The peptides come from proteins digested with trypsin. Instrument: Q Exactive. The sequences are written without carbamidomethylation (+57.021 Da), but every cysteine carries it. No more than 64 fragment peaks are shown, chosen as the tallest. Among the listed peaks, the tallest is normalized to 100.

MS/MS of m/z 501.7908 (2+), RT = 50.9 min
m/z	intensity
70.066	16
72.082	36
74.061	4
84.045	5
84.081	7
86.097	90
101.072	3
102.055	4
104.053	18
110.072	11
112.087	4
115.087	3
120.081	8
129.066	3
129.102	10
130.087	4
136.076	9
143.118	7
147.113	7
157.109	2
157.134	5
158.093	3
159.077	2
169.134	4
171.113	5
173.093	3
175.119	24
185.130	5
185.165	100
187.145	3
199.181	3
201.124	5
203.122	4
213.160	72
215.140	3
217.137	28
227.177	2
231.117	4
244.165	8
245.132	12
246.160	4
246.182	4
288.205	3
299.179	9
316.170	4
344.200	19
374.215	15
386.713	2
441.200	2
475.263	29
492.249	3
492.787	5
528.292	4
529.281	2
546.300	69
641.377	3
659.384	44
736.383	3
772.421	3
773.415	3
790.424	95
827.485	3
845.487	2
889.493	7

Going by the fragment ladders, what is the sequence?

Precursor (2+) at m/z 501.7908: neutral mass 1001.567 Da.

In the y series, reading runs from the C-terminus and begins at water plus a proton (19.018):
y1 175.119: +156.101 = R
y? 374.215: +199.096 = a mass that would fit A + Q
y? 475.263: +101.048 = T
y? 546.300: +71.037 = A
y? 659.384: +113.084 = L/I
y? 790.424: +131.040 = M
y? 889.493: +99.069 = V
End of the y ladder to MH+: 113.08 = L/I

The b ladder begins at 1.007 (a proton) and is read from the N-terminus:
b2 213.160: +212.153 = a mass that would fit L/I + V
b3 344.200: +131.040 = M

So far the sequence reads LVMLAT[gap 199.096]R, with masses in place of the unread parts. Any L could be I.

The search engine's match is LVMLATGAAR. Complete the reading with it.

199.096 Da is GAA, whose residues add up to 199.096.
Peptide mass: 1001.569 Da (calculated).

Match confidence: secure, 99%
Fragment annotation: 175.12 (y1) | 374.22 (y4) | 475.26 (y5) | 546.30 (y6) | 659.38 (y7) | 790.42 (y8) | 889.49 (y9) | 213.16 (b2) | 344.20 (b3) | 157.11 (y1-H2O) | 158.09 (y1-NH3) | 528.29 (y6-H2O) | 641.38 (y7-H2O) | 772.42 (y8-H2O) | 386.71 (y8-H2O^2+) | 185.17 (a2) | 492.79 (precursor-H2O^2+) | 101.07 (int(GA-CO)) | 129.07 (int(GA)) | 157.13 (int(LA-CO)) | 159.08 (int(TG)) | 173.09 (int(AT)) | 185.13 (int(LA)) | 203.12 (int(VM-CO)) | 217.14 (int(ML-CO)) | 231.12 (int(VM)) | 245.13 (int(ML)) | 316.17 (int(MLA)) | 72.08 (immonium V) | 74.06 (immonium T) | 86.10 (immonium L/I) | 104.05 (immonium M) | 112.09 (immonium R-NH3)